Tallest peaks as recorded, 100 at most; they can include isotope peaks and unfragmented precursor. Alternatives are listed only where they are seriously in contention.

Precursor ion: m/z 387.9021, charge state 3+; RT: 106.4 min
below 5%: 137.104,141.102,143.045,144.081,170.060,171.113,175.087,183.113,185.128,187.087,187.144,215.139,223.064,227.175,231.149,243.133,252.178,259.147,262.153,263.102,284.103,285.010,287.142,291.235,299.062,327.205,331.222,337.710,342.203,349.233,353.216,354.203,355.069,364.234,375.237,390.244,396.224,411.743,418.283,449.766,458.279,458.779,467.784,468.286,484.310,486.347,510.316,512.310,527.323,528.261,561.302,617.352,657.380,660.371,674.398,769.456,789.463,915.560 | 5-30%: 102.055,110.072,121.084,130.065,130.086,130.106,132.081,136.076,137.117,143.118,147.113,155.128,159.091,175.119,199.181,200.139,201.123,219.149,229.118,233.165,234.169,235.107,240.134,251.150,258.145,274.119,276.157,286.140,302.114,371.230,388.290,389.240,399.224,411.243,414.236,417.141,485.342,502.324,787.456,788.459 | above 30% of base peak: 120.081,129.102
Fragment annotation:
* 102.06 = immonium E
* 120.08 = immonium F
* 121.08 = immonium F M+1
* 129.10 = y1-H2O
* 130.09 = y1-NH3
* 130.11 = y1-H2O M+1
* 147.11 = y1
* 219.15 = a2
* 258.15 = y2-H2O
* 259.15 = y2-H2O M+1
* 276.16 = y2
* 286.14 = GLD internal
* 287.14 = GLD internal M+1
* 342.20 = LDL internal
* 371.23 = y3-H2O
* 375.24 = b3
* 399.22 = GLDL internal
* 414.24 = KGLD internal
* 449.77 = y8-NH3++
* 458.28 = y8++
* 458.78 = y8++ M+1
* 484.31 = y4-H2O
* 502.32 = y4
* 617.35 = y5
* 660.37 = b6
* 787.46 = y7
* 788.46 = y7 M+1
* 789.46 = y7 M+2
* 915.56 = y8
Best match: VFKGLDLLEK
ID confidence: 99%
Mods: none | Calculated monoisotopic mass: 1160.6805 Da | Precursor mass error: +3.4 ppm | Explained intensity: 50% | Precursor neutral mass: 1160.684 Da

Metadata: The sample material stems from Homo sapiens. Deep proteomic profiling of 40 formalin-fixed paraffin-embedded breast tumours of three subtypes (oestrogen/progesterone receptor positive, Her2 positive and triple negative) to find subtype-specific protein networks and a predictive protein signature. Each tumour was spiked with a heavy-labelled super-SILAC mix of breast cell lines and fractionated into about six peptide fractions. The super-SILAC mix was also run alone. Sample conditions: material: breast tumour tissue (FFPE) spiked with super-SILAC mix. The peptides result from digestion with trypsin. The fragmentation method was HCD.